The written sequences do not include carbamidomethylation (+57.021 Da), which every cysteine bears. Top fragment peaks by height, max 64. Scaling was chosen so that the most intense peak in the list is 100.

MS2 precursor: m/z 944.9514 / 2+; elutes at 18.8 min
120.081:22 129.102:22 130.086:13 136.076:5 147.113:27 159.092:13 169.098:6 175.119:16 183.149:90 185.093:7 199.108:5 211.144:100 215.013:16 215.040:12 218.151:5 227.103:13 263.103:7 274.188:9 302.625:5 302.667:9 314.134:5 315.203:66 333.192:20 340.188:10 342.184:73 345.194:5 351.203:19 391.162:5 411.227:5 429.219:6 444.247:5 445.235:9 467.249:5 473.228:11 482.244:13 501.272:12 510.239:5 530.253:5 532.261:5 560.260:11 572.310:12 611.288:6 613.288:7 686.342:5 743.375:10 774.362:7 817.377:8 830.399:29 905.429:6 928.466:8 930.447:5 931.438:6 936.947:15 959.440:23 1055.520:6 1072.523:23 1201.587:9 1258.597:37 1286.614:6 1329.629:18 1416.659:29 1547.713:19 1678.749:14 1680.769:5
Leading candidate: PIMMSAGELESGNAGEPAK (0.99)
Mass error: +9.3 ppm
Matched intensity: 72%
Cleavages seen: 17 of 18
Order taken from the database: P1-I2
Assignments: 129.102 [y1-H2O], 130.086 [y1-NH3], 147.113 [y1], 169.098 [int PA], 183.149 [a2], 199.108 [int EP-CO], 211.144 [b2], 218.151 [y2], 227.103 [int EP], 315.203 [y3], 342.184 [b3], 444.247 [y4], 445.235 [a4], 473.228 [b4], 501.272 [y5], 532.261 [a5], 560.260 [b5], 572.310 [y6], 613.288 [b6-H2O], 686.342 [y7], 743.375 [y8], 774.362 [y16++], 830.399 [y9], 930.447 [b9], 959.440 [y10], 1055.520 [y11-NH3], 1072.523 [y11], 1201.587 [y12], 1258.597 [y13], 1329.629 [y14], 1416.659 [y15], 1547.713 [y16], 1678.749 [y17]

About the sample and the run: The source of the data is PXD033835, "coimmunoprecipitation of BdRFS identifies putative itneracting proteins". Source species: Brachypodium distachyon. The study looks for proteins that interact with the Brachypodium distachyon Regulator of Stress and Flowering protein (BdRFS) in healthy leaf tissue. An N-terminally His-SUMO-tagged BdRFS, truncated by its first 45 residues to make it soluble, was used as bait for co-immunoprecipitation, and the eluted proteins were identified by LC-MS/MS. Conditions of this sample: material: leaf; health: healthy; extract: co-immunoprecipitation eluate, in-gel trypsin digest. Protein cleavage by trypsin. Spectra were recorded on Q Exactive HF using HCD fragmentation.